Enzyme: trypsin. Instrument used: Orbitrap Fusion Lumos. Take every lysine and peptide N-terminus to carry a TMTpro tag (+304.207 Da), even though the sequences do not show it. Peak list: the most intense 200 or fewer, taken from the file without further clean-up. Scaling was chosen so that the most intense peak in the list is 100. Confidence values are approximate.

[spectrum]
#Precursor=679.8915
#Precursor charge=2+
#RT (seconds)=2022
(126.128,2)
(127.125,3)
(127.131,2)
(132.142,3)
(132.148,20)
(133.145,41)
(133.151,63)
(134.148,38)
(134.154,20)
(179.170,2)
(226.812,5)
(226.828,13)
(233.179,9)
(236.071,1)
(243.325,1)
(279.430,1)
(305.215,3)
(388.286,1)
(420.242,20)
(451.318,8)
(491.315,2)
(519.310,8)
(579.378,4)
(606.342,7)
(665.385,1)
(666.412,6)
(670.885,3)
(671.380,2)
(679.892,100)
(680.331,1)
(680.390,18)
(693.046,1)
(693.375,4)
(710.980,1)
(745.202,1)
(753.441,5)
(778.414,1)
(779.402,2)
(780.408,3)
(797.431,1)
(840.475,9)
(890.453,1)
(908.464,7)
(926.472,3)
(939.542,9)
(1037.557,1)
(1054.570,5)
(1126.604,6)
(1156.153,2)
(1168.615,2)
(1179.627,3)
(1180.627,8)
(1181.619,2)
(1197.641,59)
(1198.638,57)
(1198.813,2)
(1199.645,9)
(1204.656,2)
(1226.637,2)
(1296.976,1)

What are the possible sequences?
- DVSSSQK	99%

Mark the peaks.
679.892 (precursor^2), 133.151 (reporter ion), 133.145 (reporter ion), 134.148 (reporter ion), 132.148 (reporter ion), 134.154 (reporter ion), 420.242 (b1), 680.390 (precursor^2+i), 840.475 (y5), 939.542 (y6), 451.318 (y1), 519.310 (b2), 606.342 (b3), 908.464 (b6), 666.412 (y3), 753.441 (y4), 579.378 (y2), 693.375 (b4), 305.215 (cleaved tag), 780.408 (b5), 132.142 (reporter ion), 127.125 (reporter ion), 670.885 (precursor-H2O^2), 127.131 (reporter ion), 126.128 (reporter ion), 671.380 (precursor-H2O^2+i), 491.315 (a2), 890.453 (b6-H2O)